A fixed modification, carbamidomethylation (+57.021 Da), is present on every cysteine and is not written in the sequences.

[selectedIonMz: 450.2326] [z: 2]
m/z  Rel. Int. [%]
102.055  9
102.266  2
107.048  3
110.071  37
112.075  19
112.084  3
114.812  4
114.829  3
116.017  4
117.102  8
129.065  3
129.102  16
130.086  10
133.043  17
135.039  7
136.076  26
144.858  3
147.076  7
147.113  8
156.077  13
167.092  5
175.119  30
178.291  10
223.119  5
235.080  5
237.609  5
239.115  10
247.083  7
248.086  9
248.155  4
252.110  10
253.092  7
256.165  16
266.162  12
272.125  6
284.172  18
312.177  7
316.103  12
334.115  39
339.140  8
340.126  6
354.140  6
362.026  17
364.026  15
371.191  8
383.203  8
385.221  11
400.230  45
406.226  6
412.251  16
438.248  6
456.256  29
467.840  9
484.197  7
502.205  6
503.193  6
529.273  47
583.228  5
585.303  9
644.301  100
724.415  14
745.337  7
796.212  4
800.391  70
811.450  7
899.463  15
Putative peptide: VK[+27.9949]DEPQR (high, 90%)
Mods: formylation on K2
Calculated monoisotopic mass: 898.4508 Da
Precursor mass error: -0.2 ppm
Explained intensity: 38%
Cleavages seen: 5 of 6
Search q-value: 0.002
Observed mass: 898.451 Da
Residues the ladder does not order: P5-Q6
Assigned peaks: 175.119 [y1+], 400.230 [y3+], 529.273 [y4+], 644.301 [y5+], 800.391 [y6+], 256.165 [b2+], 371.191 [b3+], 383.203 [y3-NH3+], 899.463 [p+], 102.055 [Imm-E]

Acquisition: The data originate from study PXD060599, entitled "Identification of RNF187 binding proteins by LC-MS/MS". Species sampled: Homo sapiens. Recorded for this sample: strain: human spermatogonial stem cell line; material: cell lysate immunoprecipitate; treatment: Flag-RNF187 bait (anti-Flag IP); genotype: overexpression of Flag-RNF187; medium: DMEM/F-12 with 10% FBS; extract: anti-Flag immunoprecipitation, in-gel tryptic digest. The digestion used trypsin. Mass spectrometer: Orbitrap Fusion Lumos. Multiply charged fragments may be listed at their singly charged m/z, since the data were charge-deconvoluted.